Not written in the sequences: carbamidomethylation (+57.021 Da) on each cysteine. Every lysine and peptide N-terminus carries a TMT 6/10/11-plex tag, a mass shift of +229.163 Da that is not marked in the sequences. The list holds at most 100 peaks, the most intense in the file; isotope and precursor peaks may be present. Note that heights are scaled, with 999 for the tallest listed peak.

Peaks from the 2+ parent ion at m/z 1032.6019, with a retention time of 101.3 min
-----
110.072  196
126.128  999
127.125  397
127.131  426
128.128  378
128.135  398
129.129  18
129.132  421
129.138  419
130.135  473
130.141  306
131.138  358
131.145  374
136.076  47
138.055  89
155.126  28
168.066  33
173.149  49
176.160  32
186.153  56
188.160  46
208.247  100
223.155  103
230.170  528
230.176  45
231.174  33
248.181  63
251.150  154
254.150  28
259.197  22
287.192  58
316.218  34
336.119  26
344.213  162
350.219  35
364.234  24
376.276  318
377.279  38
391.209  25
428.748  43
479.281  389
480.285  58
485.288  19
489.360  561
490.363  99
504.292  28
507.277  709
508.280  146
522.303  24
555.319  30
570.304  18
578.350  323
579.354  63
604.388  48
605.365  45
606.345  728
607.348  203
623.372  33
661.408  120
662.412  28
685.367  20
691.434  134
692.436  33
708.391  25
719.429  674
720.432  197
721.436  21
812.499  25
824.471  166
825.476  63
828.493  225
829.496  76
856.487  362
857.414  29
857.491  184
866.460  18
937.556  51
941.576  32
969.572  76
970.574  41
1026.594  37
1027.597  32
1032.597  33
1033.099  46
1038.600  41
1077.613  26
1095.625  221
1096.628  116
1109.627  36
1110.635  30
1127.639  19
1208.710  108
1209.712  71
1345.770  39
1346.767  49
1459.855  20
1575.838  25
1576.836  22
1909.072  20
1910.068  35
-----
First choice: GGYVLHIGTIYGDLK [very strong]
Mods: only the fixed ones | Molecular formula: C91[13C]8H156N20[15N]2O25 | Cleavages seen: 14 of 14 | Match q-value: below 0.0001 | From protein: Alanine--tRNA ligase, cytoplasmic (AARS1, P49588) | Residues: 570-584
Assignments: immonium H at 110.072, reporter at 126.128, reporter at 127.125, reporter at 127.131, reporter at 128.128, reporter at 128.135, reporter at 129.129, reporter at 129.132, reporter at 129.138, reporter at 130.135, reporter at 130.141, reporter at 131.138, reporter at 131.145, immonium Y at 136.076, int. LH-28 at 223.155, tag ion at 230.170, tag ion+i at 231.174, int. LH at 251.150, a1 at 259.197, b1 at 287.192, a2 at 316.218, int. YGD at 336.119, b2 at 344.213, int. VLH at 350.219, int. LHI at 364.234, y1 at 376.276, y1+i at 377.279, a3 at 479.281, a3+i at 480.285, b7(2+) at 485.288, y2 at 489.360, y2+i at 490.363, b3 at 507.277, b3+i at 508.280, b9-18(2+) at 555.319, a4 at 578.350, a4+i at 579.354, y3 at 604.388, b4 at 606.345, b4+i at 607.348, y4 at 661.408, y4+i at 662.412, a5 at 691.434, a5+i at 692.436, b5 at 719.429, b5+i at 720.432, b5+2i at 721.436, y5 at 824.471, y5+i at 825.476, a6 at 828.493, a6+i at 829.496, b6 at 856.487, b6+i at 857.491, y6 at 937.556, a7 at 941.576, b7 at 969.572, b7+i at 970.574, b8 at 1026.594, b8+i at 1027.597, parent(2+) at 1032.597, parent(2+)+i at 1033.099, y7 at 1038.600, y8-18 at 1077.613, y8 at 1095.625, y8+i at 1096.628, b9-18 at 1109.627, b9-18+i at 1110.635, b9 at 1127.639, y9 at 1208.710, y9+i at 1209.712, y10 at 1345.770, y10+i at 1346.767, b13 at 1575.838, b13+i at 1576.836

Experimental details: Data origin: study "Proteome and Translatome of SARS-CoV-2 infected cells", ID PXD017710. Sample source (organism): Homo sapiens. Conditions of this sample: run type: fraction series; material: cells; fraction: 6. Enzyme used for proteolysis: trypsin. MS2 spectra: HCD, acquired on Q Exactive HF.